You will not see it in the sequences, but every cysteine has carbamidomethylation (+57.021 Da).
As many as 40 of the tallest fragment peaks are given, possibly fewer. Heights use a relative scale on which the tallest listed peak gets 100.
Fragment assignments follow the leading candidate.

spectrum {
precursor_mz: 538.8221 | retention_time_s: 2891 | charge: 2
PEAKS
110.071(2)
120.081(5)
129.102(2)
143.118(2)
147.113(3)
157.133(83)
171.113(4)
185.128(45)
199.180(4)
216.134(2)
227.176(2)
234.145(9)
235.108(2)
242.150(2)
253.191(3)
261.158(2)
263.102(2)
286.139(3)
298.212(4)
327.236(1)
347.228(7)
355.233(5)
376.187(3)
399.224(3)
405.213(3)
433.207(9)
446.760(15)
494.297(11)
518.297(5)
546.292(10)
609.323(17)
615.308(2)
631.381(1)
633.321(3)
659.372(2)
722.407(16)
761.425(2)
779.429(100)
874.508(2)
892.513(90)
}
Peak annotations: 147.113 is y1 +K, 234.145 is y2 +S, 347.228 is y3 +L, 494.297 is y4 +F, 609.323 is y5 +D, 722.407 is y6 +I, 779.429 is y7 +G, 892.513 is y8 +I, 446.760 is y8++, 185.128 is b2 +AI, 298.212 is b3 +I, 355.233 is b4 +G, 129.102 is y1-H2O, 216.134 is y2-H2O, 761.425 is y7-H2O, 874.508 is y8-H2O, 157.133 is a2, 327.236 is a4, 143.118 is internal-IG-CO, 171.113 is internal-IG, 199.180 is internal-II-CO, 227.176 is internal-II, 235.108 is internal-DF-CO, 261.158 is internal-FL, 263.102 is internal-DF, 286.139 is internal-GID, 376.187 is internal-IDF, 399.224 is internal-IGID, 433.207 is internal-GIDF, 120.081 is F immonium
Plausible peptides:
* AIIGIDFLSK (0.99)
PTMs: none
Monoisotopic mass: 1075.6277 Da
Mass error: +1.8 ppm
Explained intensity: 93%
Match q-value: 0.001

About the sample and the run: Conditions of this sample: run type: standard; material: synthetic tryptic peptide pool. Instrument: Orbitrap Fusion ETD; fragmentation: HCD. The sample consists of synthetic peptides.